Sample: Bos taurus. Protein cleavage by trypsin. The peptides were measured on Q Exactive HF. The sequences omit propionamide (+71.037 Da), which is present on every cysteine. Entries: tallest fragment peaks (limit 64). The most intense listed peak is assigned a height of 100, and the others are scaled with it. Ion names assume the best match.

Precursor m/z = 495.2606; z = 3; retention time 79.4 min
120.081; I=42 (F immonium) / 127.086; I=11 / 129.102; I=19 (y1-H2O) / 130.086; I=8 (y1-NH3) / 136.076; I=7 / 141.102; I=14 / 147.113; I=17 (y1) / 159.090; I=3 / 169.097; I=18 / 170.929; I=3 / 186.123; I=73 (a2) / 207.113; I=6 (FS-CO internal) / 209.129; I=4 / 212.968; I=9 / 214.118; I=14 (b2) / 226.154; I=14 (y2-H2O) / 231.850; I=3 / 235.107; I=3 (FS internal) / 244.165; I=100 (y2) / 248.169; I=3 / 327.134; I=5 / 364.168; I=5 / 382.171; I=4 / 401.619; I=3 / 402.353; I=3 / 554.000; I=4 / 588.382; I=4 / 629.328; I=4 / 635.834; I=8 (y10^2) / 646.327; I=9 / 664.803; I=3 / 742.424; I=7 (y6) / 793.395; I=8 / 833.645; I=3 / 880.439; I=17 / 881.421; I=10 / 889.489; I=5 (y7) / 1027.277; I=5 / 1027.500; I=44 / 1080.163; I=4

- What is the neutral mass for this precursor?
  Neutral mass = 3 × (m/z − 1.00728) = 1482.760 Da.

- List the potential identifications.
  - NVFSFFLNRDPK: 99%

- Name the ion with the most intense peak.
  The signal at m/z 244.165 is annotated y2: the last 2 residues (PK), charge 1+.

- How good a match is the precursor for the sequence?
  Theory gives m/z 495.2613; the error is then -1.3 ppm.